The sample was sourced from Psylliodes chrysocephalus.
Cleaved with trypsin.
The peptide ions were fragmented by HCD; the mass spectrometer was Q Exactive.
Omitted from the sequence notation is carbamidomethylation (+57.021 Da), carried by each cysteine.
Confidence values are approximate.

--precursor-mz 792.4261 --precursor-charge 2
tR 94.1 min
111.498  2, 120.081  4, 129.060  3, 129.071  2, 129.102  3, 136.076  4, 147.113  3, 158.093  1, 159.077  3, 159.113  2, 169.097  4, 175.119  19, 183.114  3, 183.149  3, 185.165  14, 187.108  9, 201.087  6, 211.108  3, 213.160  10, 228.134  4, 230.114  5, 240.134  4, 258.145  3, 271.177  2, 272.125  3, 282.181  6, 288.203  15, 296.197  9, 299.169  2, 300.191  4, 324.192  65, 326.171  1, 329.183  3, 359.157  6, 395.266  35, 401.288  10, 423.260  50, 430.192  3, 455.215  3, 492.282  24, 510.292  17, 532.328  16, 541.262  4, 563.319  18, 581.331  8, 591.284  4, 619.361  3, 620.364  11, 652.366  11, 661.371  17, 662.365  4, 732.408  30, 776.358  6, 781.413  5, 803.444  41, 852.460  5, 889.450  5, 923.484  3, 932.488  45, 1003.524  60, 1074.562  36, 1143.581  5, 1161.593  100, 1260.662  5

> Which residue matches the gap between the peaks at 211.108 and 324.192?
Observed difference: 113.084. Matching residue: leucine or isoleucine (L/I). Residue mass: 113.084.

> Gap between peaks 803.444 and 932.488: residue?
A difference of 129.044 is observed; it matches glutamate (E), residue mass 129.043.

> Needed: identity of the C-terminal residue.
The residue is arginine (R).

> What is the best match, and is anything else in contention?
(pyro)-QVLVSAAEAAEMILR, almost certain, 99%

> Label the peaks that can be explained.
158.093	y_1-17
159.077	int SA
159.113	int VS-28
169.097	int VS-18
175.119	y_1
183.114	a_2
185.165	int VL-28
187.108	int VS
201.087	int AE
211.108	b_2
213.160	int VL
230.114	int SAA
240.134	int VSA-18
258.145	int VSA
271.177	y_2-17
272.125	int AAE
282.181	int LVS-18
288.203	y_2
296.197	a_3
300.191	int LVS
324.192	b_3
329.183	int VSAA
359.157	int SAAE
395.266	a_4
401.288	y_3
423.260	b_4
492.282	b_5-18
510.292	b_5
532.328	y_4
563.319	b_6-18
581.331	b_6
652.366	b_7
661.371	y_5
732.408	y_6
781.413	b_8
803.444	y_7
923.484	b_10
932.488	y_8
1003.524	y_9
1074.562	y_10
1143.581	y_11-18
1161.593	y_11
1260.662	y_12

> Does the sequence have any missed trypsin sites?
No site was missed.

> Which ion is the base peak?
What appears at m/z 1161.593 is y_11, namely the last 11 residues (SAAEAAEMILR), charge 1+.